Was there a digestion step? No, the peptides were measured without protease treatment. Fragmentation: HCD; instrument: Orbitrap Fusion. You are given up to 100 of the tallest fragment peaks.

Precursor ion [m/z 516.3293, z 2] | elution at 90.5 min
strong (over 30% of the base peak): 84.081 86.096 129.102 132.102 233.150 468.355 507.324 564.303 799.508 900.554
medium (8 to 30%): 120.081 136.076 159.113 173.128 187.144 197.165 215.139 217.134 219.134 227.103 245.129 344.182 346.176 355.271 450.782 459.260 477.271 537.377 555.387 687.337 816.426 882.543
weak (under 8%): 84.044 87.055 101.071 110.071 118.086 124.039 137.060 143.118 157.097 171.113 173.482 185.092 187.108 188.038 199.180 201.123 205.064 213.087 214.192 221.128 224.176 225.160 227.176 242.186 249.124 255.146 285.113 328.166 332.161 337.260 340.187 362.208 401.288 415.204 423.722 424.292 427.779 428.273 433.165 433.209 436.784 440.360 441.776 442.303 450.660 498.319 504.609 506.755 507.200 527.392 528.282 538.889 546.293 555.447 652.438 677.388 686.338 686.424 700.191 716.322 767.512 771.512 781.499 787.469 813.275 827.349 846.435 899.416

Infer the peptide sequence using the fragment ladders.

With m/z 516.3293 and charge 2+, the precursor has a neutral mass of 1030.644 Da.

Start at 19.018 (water plus a proton) and follow the y series from the C-terminus:
y1 132.102: +113.084 = L/I
y2 233.150: +101.048 = T
y4 477.271: +244.121 = a gap that could be F + P, or L/I + M
y5 564.303: +87.032 = S
y6 677.388: +113.085 = L/I
Difference between MH+ and the last y ion: 354.26 = an unassigned stretch

Start at 1.007 (a proton) and follow the b series from the N-terminus:
b2 242.186: +241.179 = a gap that could be K + L/I
b3 355.271: +113.085 = L/I
b4 468.355: +113.084 = L/I
b5 555.387: +87.032 = S
b6 652.438: +97.051 = P
b7 799.508: +147.070 = F
b8 900.554: +101.046 = T
Beyond the last b ion, up to the whole peptide (MH+, less water): 113.09 = L/I

So far the sequence reads {241.179}LLSPFTL, with masses in place of the unread parts. Leu and Ile weigh the same, so both are written L.

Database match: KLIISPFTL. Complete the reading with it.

- KL: calculated 241.179, observed 241.179
Peptide mass: 1030.643 Da (calculated).

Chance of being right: 0.99
Assigned peaks: 132.102 = y1 | 233.150 = y2 | 477.271 = y4 | 564.303 = y5 | 677.388 = y6 | 242.186 = b2 | 355.271 = b3 | 468.355 = b4 | 555.387 = b5 | 652.438 = b6 | 799.508 = b7 | 900.554 = b8 | 450.782 = b8^2 | 215.139 = y2-H2O | 362.208 = y3-H2O | 459.260 = y4-H2O | 546.293 = y5-H2O | 224.176 = b2-H2O | 225.160 = b2-NH3 | 337.260 = b3-H2O | 537.377 = b5-H2O | 781.499 = b7-H2O | 882.543 = b8-H2O | 441.776 = b8-H2O^2 | 214.192 = a2 | 440.360 = a4 | 527.392 = a5 | 771.512 = a7 | 507.324 = parent-H2O^2 | 157.097 = internal SP-CO | 173.128 = internal IS-CO | 185.092 = internal SP | 199.180 = internal LI-CO | 201.123 = internal IS | 217.134 = internal PF-CO | 221.128 = internal FT-CO | 227.176 = internal LI | 245.129 = internal PF | 249.124 = internal FT | 328.166 = internal PFT-H2O | 332.161 = internal SPF | 346.176 = internal PFT | 433.209 = internal SPFT | 84.081 = imm K-NH3 | 86.096 = imm L/I | 120.081 = imm F